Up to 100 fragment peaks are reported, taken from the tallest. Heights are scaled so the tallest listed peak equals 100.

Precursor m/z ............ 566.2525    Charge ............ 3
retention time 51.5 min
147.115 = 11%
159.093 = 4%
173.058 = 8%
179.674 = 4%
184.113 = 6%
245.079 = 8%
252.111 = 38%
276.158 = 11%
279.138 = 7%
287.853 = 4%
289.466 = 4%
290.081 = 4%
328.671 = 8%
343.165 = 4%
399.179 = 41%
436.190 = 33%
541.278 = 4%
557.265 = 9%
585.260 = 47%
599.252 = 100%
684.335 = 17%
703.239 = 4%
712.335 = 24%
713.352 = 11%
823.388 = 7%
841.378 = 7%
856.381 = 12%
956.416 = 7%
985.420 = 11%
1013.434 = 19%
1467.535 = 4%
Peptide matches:
1. (+57.02)-GHFWVGDELYC(+57.02)EK, 70%
2. GH(+57.02)FWVGDELYC(+57.02)EK, 5%
3. something else, 25%
Marked peaks, assuming the first:
599.25 → y4
585.26 → b4
399.18 → b3
252.11 → b2
436.19 → y3
712.34 → y5
1013.43 → y8
684.34 → b5
856.38 → b7
276.16 → y2
147.12 → y1
985.42 → b8
557.27 → a4
245.08 → internal DE
173.06 → internal GD
823.39 → y6-H2O
956.42 → y7
841.38 → y6
159.09 → Imm-W
290.08 → internal C(+57.02)E

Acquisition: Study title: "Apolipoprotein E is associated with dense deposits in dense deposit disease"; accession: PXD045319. This one is from Homo sapiens. The sample: material: laser-microdissected glomeruli (FFPE kidney biopsy); clinical group: C3 glomerulonephritis. Proteolysis: trypsin.